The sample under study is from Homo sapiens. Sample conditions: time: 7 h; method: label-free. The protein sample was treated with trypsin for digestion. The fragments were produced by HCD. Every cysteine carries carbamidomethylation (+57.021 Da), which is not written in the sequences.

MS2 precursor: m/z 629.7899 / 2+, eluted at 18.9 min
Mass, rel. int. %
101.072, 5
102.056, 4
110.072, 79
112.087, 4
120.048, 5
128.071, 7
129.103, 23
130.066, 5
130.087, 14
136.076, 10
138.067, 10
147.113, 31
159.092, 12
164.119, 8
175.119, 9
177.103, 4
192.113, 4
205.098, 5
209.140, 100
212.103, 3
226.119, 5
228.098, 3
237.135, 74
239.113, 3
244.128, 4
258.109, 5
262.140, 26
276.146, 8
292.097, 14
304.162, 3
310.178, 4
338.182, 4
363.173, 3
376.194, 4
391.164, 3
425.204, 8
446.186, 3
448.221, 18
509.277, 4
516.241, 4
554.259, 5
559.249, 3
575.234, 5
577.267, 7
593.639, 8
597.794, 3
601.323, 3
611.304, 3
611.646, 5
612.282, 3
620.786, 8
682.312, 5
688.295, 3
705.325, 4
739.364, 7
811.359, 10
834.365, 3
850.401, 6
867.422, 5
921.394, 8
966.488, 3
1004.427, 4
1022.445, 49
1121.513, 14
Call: HVTSEQEWDK (confidence 99%)
Explained intensity: 73%; Protein's organism: Homo sapiens
Identified fragments:
209.140  a2
110.072  Imm-H
237.135  b2
1022.445  y8
147.113  y1
262.140  y2
129.103  y1-H2O
448.221  y3
130.087  y1-NH3
1121.513  y9
159.092  Imm-W
811.359  b7
921.394  y7
620.786  p-H2O++
577.267  y4
682.312  b6
258.109  int(EQ)
554.259  b5
101.072  Imm-Q
102.056  Imm-E
705.325  y5
244.128  y2-H2O
1004.427  y8-H2O
338.182  b3
834.365  y6
446.186  int(TSEQ)
688.295  y5-NH3
559.249  y4-H2O
Likely also present: SGM[Oxidation]VQTEAQYK, charge 2, m/z 629.29; its peaks: b3 292.097, y2 310.178, b4 391.164, y4 509.277, y6 739.364, y7 867.422, y8 966.488